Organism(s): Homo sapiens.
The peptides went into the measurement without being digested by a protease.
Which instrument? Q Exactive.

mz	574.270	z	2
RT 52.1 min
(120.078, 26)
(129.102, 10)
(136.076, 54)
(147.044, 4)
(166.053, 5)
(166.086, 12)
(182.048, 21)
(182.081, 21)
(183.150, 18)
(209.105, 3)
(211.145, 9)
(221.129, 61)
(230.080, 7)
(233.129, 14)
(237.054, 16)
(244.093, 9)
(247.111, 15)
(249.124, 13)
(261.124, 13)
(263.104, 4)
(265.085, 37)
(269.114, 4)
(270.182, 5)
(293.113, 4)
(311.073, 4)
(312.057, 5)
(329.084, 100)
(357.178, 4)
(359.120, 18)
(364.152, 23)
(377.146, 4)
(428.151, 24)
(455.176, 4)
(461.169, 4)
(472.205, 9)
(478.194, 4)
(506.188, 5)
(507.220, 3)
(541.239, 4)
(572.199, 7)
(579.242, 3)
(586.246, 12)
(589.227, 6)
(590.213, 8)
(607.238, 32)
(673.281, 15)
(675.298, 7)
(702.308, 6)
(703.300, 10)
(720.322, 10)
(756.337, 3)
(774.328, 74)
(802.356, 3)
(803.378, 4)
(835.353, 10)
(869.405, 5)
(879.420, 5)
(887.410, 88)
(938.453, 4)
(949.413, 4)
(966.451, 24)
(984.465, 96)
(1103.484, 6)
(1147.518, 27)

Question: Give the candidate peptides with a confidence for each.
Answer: YPLIDNYSY 0.95

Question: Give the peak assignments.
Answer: 182.08 y1 +Y, 269.11 y2 +S, 774.33 y6, 887.41 y7 +L, 984.47 y8 +P, 261.12 b2 +YP, 879.42 b7, 966.45 b8 +S, 869.41 y7-H2O, 949.41 b8-NH3, 233.13 a2, 938.45 a8, 136.08 immonium Y

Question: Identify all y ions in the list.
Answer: y1, y2, y6, y7 and y8.

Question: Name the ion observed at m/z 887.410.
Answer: The peak at m/z 887.410 belongs to y7, i.e. the last 7 residues (LIDNYSY), charge 1+.

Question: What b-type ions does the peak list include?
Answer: b2, b7 and b8.

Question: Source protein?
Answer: UDP-GalNAc:beta-1,3-N-acetylgalactosaminyltransferase 1 (B3GALNT1, O75752), residues 207 to 215.